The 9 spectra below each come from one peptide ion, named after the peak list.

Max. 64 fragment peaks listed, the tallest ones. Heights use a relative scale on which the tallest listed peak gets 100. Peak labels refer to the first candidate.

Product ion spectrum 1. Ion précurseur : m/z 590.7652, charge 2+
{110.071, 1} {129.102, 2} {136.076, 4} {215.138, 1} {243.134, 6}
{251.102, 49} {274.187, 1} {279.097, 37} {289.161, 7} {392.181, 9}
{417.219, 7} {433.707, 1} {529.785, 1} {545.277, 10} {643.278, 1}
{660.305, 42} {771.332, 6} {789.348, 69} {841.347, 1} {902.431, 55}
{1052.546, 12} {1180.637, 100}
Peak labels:
289.161	y3+ +GGR
417.219	y4+ +Q
545.277	y5+ +Q
660.305	y6+ +D
789.348	y7+ +E
902.431	y8+ +L
279.097	b2+ +DY
392.181	b3+ +L
643.278	y6-NH3+
771.332	y7-H2O+
251.102	a2+
215.138	internal-LE-CO
243.134	internal-LE
136.076	imm Y
Top hit: DYLEDQQGGR
How sure: very high, 99%
Matched intensity: 72%

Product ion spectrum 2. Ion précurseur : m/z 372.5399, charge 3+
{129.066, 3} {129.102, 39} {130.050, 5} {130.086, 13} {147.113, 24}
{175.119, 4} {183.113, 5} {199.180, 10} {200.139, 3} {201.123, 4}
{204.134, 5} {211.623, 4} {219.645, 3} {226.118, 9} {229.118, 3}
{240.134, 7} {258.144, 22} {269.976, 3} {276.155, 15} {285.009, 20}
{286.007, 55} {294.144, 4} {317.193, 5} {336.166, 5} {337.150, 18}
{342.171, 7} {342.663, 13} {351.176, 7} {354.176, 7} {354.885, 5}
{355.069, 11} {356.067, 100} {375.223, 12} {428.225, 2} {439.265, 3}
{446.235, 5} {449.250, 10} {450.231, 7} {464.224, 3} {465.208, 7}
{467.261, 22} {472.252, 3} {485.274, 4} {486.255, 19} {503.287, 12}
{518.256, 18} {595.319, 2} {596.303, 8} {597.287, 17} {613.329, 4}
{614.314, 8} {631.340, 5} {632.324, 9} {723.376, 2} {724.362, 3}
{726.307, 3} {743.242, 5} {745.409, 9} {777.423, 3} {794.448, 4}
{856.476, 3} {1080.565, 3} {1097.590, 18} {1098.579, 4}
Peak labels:
147.113	y1+ +K
276.155	y2+ +E
375.223	y3+ +V
503.287	y4+ +Q
632.324	y5+ +E
745.409	y6+ +L
613.329	b5+
129.102	y1-H2O+
130.086	y1-NH3+
258.144	y2-H2O+
485.274	y4-H2O+
486.255	y4-NH3+
614.314	y5-H2O+
856.476	y7-NH3+
354.176	b3-NH3+
467.261	b4-NH3+
595.319	b5-H2O+
596.303	b5-NH3+
723.376	b6-H2O+
724.362	b6-NH3+
Top hit: QNKLEQVEK
How sure: very high, 99%
Matched intensity: 35%

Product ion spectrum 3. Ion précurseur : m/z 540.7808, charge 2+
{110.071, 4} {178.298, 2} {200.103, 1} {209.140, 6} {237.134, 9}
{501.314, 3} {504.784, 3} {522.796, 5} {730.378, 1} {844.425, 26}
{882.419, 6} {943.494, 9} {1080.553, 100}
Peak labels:
501.314	y4+
730.378	y6+ +ND
844.425	y7+ +N
943.494	y8+ +V
237.134	b2+ +HV
209.140	a2+
1080.553	precursor+
110.071	imm H
Top hit: HVNNDVNLR
How sure: very high, 99%
Matched intensity: 90%

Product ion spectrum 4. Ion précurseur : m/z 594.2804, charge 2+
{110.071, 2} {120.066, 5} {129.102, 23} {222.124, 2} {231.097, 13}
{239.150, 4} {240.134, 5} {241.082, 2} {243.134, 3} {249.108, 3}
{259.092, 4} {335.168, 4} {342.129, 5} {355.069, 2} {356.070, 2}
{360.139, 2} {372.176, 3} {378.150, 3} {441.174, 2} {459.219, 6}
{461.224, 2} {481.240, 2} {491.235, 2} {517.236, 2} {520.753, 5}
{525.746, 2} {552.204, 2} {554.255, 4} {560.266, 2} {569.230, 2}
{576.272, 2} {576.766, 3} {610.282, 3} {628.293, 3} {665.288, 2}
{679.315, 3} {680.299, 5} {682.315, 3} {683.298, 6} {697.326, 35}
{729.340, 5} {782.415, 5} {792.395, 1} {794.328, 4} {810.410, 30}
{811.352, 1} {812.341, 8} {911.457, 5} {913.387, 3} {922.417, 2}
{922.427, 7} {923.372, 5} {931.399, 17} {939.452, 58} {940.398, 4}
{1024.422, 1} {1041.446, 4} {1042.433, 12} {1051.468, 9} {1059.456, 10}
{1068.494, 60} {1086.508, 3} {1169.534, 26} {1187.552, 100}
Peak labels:
120.066	y1+ +T
249.108	y2+ +E
378.150	y3+ +E
491.235	y4+ +L
628.293	y5+ +H
729.340	y6+ +T
931.399	y8+ +SD
1059.456	y9+ +Q
459.219	b4+
560.266	b5+ +T
697.326	b6+ +H
810.410	b7+ +L
939.452	b8+ +E
1068.494	b9+ +E
231.097	y2-H2O+
360.139	y3-H2O+
610.282	y5-H2O+
913.387	y8-H2O+
1041.446	y9-H2O+
1042.433	y9-NH3+
239.150	b2-H2O+
240.134	b2-NH3+
679.315	b6-H2O+
680.299	b6-NH3+
792.395	b7-H2O+
922.427	b8-NH3+
461.224	b8-H2O++
1051.468	b9-NH3+
525.746	b9-H2O++
782.415	a7+
911.457	a8+
1187.552	precursor+
241.082	internal-EE-H2O
243.134	internal-LE
259.092	internal-EE
372.176	internal-LEE
441.174	internal-SDTH
481.240	internal-THLE
110.071	imm H
Top hit: KQSDTHLEET
How sure: very high, 99%
Matched intensity: 78%

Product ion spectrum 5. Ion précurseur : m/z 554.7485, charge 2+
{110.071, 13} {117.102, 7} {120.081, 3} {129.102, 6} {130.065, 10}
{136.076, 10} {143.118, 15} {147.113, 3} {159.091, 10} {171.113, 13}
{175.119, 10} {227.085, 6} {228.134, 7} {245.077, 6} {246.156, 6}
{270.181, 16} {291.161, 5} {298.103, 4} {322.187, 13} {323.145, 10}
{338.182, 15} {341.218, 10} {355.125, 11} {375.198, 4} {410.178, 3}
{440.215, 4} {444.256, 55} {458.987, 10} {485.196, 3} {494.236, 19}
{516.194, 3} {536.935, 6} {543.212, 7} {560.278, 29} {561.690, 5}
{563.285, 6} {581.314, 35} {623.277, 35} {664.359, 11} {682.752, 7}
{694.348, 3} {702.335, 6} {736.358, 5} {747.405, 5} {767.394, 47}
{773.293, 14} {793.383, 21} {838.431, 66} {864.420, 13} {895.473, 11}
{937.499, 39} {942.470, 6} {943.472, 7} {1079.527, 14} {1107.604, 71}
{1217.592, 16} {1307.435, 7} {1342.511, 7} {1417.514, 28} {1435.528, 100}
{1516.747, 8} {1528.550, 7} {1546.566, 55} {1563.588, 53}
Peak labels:
175.119	y1+ +R
322.187	y2+ +F
494.236	y4+ +GD
623.277	y5+ +E
736.358	y6+ +L
793.383	y7+ +G
864.420	y8+ +A
245.077	b2+ +ED
298.103	b3-H2O+
355.125	b4-H2O+
120.081	imm F
Top hit: EDAGLEGDFR
How sure: high, 90%
Matched intensity: 13%

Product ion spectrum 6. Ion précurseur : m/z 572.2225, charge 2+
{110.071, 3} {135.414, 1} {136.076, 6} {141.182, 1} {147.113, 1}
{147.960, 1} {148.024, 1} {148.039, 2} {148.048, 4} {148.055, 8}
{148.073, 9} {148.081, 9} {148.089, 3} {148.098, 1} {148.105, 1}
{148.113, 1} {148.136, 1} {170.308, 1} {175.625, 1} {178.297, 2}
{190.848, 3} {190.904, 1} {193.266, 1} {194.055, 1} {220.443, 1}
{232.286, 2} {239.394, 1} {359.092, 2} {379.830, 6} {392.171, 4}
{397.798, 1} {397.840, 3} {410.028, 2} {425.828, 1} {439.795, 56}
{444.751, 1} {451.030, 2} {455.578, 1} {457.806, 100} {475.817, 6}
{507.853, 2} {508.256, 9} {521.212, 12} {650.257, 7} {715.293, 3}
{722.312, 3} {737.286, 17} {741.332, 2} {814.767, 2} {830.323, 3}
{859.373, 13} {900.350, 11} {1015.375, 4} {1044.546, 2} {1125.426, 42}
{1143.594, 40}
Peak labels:
392.171	y3+ +C[+57.0215]GR
521.212	y4+ +E
650.257	y5+ +E
737.286	y6+ +S
900.350	y7+ +Y
1015.375	y8+ +D
136.076	imm Y
Top hit: QDYSEEC[+57.0215]GR
How sure: high, 90%
Matched intensity: 14%

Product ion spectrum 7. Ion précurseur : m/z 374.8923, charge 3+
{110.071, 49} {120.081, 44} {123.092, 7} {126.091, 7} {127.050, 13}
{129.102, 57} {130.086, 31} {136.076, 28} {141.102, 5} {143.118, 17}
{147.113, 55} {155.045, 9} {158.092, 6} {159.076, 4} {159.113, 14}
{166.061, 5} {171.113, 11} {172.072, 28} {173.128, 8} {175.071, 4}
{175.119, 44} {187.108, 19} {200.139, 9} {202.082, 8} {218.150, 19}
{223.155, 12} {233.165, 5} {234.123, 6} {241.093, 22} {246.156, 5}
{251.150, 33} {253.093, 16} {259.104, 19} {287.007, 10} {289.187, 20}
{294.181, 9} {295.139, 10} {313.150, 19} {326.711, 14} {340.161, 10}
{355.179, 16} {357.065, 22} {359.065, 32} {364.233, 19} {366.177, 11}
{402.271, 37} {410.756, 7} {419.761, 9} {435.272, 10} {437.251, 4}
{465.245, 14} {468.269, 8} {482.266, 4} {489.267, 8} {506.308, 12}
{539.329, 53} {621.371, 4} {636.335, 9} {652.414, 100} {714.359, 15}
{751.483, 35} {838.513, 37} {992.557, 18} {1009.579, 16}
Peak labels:
147.113	y1+ +K
218.150	y2+ +A
289.187	y3+ +A
402.271	y4+ +L
539.329	y5+ +H
652.414	y6+ +L
326.711	y6++
751.483	y7+ +V
838.513	y8+ +S
419.761	y8++
1009.579	y10+ +GN
171.113	b2+ +LG
129.102	y1-H2O+
130.086	y1-NH3+
200.139	y2-H2O+
410.756	y8-H2O++
468.269	y9-NH3++
992.557	y10-NH3+
143.118	a2+
159.113	internal-SV-CO
172.072	internal-GN
187.108	internal-SV
202.082	internal-NS
223.155	internal-LH-CO
241.093	internal-GNS-H2O
251.150	internal-LH
259.104	internal-GNS
364.233	internal-LHL
435.272	internal-LHLA
437.251	internal-SVLH
110.071	imm H
Top hit: LGNSVLHLAAK
How sure: very high, 99%
Matched intensity: 65%

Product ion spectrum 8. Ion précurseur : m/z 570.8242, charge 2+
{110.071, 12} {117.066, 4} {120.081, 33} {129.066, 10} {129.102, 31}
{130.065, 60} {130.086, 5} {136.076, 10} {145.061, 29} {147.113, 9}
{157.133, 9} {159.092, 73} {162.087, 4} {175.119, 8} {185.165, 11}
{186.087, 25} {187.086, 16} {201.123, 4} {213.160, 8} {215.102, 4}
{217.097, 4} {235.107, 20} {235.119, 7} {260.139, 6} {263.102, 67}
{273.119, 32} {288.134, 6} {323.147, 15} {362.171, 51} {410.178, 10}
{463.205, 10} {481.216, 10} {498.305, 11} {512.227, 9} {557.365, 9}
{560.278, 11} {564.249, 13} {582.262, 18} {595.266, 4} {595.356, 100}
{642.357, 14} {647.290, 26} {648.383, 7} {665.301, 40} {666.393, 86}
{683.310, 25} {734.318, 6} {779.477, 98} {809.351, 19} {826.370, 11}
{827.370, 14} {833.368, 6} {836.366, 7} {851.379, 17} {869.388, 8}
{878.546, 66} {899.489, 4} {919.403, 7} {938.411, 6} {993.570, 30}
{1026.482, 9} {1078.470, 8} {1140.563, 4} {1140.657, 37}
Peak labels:
147.113	y1+ +K
498.305	y4+ +HLT
595.356	y5+ +P
666.393	y6+ +A
779.477	y7+ +L
878.546	y8+ +V
993.570	y9+ +D
263.102	b2+ +FD
362.171	b3+ +V
129.102	y1-H2O+
130.086	y1-NH3+
648.383	y6-H2O+
235.107	a2+
185.165	internal-VL-CO
213.160	internal-VL
215.102	internal-DV
235.119	internal-PH
110.071	imm H
120.081	imm F
Top hit: FDVLAPHLTK
How sure: very high, 99%
Matched intensity: 49%

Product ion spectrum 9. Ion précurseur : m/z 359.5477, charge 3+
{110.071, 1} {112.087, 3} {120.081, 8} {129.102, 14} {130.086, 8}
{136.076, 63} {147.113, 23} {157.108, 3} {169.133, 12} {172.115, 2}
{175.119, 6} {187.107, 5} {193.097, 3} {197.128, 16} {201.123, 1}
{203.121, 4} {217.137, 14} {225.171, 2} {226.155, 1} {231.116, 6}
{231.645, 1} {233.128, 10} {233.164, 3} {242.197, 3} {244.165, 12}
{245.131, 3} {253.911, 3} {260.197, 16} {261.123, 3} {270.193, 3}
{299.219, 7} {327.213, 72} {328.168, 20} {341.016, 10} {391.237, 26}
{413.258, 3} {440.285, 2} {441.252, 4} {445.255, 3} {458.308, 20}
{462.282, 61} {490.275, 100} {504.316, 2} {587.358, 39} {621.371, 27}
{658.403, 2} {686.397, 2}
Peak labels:
147.113	y1+ +K
260.197	y2+ +I
391.237	y3+ +M
587.358	y5+ +PV
270.193	b2+ +RI
327.213	b3+ +G
490.275	b4+ +Y
686.397	b6+ +PV
129.102	y1-H2O+
130.086	y1-NH3+
242.197	a2+
299.219	a3+
462.282	a4+
658.403	a6+
169.133	internal-PV-CO
197.128	internal-PV
203.121	internal-VM-CO
217.137	internal-MI-CO
231.116	internal-VM
233.128	internal-YP-CO
245.131	internal-MI
261.123	internal-YP
328.168	internal-PVM
441.252	internal-PVMI
112.087	imm R-NH3
136.076	imm Y
Top hit: RIGYPVMIK
How sure: very high, 99%
Matched intensity: 82%

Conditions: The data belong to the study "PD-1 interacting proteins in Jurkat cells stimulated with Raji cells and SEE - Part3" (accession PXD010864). This sample is of Homo sapiens origin. Affinity purification-mass spectrometry of Twin-Strep-tagged PD-1 expressed in Jurkat T cells to define the PD-1 interactome after contact with Raji B cells, with or without PD-L1 and the superantigen SEE. Cells were lysed before or 2 and 5 min after contact, with untagged PD-1 Jurkat cells as specificity controls, in three biological replicates. The runs here are peak lists from data-dependent runs used for spectral library building. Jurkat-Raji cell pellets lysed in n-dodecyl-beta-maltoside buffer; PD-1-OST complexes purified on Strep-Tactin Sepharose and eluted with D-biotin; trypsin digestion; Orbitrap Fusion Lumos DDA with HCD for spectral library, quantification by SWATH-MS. Proteins were cut into peptides with trypsin. The mass spectrometer was Orbitrap Fusion Lumos. Where isotope peaks gave a fragment's charge, it was converted to its singly charged m/z.